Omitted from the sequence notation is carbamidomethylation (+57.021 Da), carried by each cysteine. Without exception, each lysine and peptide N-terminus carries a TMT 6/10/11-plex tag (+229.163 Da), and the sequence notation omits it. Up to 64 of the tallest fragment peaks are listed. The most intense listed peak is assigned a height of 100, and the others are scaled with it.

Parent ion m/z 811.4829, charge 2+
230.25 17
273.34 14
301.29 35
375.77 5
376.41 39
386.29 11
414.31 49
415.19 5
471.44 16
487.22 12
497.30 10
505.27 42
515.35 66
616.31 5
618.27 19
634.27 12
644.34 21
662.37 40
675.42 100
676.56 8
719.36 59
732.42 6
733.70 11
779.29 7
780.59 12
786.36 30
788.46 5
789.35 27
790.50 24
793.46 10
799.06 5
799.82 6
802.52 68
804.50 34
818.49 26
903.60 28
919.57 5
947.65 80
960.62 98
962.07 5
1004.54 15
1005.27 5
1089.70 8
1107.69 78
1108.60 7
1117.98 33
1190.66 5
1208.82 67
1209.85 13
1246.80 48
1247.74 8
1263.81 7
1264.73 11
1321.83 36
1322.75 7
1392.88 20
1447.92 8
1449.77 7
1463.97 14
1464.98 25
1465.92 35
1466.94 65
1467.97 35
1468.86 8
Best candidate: ALTFGVEGIEK
Assignment confidence: confident, 99%
Modifications: only the fixed ones; Intensity explained: 71%; Bond coverage: 10 of 10; Neutral mass: 1620.951 Da
Matched peaks:
230.25 17 unknown
273.34 14 a1
301.29 35 b1
375.77 5 unknown
376.41 39 y1
386.29 11 a2
414.31 49 b2
415.19 5 b2 isotope
471.44 16 unknown
487.22 12 a3 or y2-H2O
497.30 10 b3-H2O
505.27 42 y2
515.35 66 b3
616.31 5 unknown
618.27 19 y3
634.27 12 unknown
644.34 21 b4-H2O
662.37 40 b4
675.42 100 y4
676.56 8 y4 isotope
719.36 59 b5
732.42 6 unknown
733.70 11 unknown
779.29 7 unknown
780.59 12 unknown
786.36 30 unknown
788.46 5 unknown
789.35 27 unknown
790.50 24 unknown
793.46 10 unknown
799.06 5 unknown
799.82 6 unknown
802.52 68 parent-H2O++
804.50 34 y5
818.49 26 b6
903.60 28 y6
919.57 5 a7
947.65 80 b7
960.62 98 y7
962.07 5 unknown
1004.54 15 b8
1005.27 5 unknown
1089.70 8 y8-H2O or a9
1107.69 78 y8
1108.60 7 y8 isotope
1117.98 33 unknown
1190.66 5 y9-H2O
1208.82 67 y9
1209.85 13 y9 isotope
1246.80 48 b10
1247.74 8 b10 isotope
1263.81 7 unknown
1264.73 11 unknown
1321.83 36 y10
1322.75 7 y10 isotope
1392.88 20 unknown
1447.92 8 unknown
1449.77 7 unknown
1463.97 14 unknown
1464.98 25 unknown
1465.92 35 unknown
1466.94 65 unknown
1467.97 35 unknown
1468.86 8 unknown

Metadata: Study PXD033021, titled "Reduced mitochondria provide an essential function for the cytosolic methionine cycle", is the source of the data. organism=Paratrimastix pyriformis. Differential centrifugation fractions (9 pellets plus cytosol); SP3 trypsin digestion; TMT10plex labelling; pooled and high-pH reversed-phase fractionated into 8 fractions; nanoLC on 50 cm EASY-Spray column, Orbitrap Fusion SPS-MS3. The sample: material: cells; tmt channels: differential centrifugation subcellular fractions (LOPIT). The protein sample was treated with trypsin for digestion. The instrument was Orbitrap Fusion, and the fragmentation method was CID. Fragments were measured at unit resolution, so match them within 0.5 m/z.